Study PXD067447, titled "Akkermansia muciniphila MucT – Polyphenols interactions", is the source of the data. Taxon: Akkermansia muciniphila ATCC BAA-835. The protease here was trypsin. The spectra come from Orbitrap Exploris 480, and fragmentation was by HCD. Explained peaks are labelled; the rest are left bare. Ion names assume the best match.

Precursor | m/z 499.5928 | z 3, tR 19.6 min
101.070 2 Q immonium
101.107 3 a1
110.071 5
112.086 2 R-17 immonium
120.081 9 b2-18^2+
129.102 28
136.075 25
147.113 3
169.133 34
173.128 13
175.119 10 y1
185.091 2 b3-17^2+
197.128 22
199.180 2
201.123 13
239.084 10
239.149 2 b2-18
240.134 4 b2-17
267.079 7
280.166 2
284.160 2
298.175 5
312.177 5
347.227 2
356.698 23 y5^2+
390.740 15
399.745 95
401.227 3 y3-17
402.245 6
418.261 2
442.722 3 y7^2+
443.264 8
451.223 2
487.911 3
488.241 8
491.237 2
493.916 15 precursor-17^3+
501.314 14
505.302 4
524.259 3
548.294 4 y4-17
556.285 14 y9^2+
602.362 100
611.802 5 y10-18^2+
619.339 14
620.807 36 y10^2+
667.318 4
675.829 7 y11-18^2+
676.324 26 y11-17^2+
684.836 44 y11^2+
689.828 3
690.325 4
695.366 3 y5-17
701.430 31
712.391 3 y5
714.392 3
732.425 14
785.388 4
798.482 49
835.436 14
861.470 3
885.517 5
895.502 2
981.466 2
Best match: KQELNGDFFSRR 99%
PTMs: none | Molecular formula: C65H101N21O20 | Bonds covered: 6 of 11 | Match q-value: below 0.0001 | Neutral mass: 1495.757 Da | Order not shown by the fragments: L4-N5, G6-D7, F8-R11
Likely also present: LSPVTVQVR (2+, m/z 499.80): b2 201.123, b3 298.175, y3 402.245, y4 501.314, y5 602.362, y6 701.430, y7 798.482, y8 885.517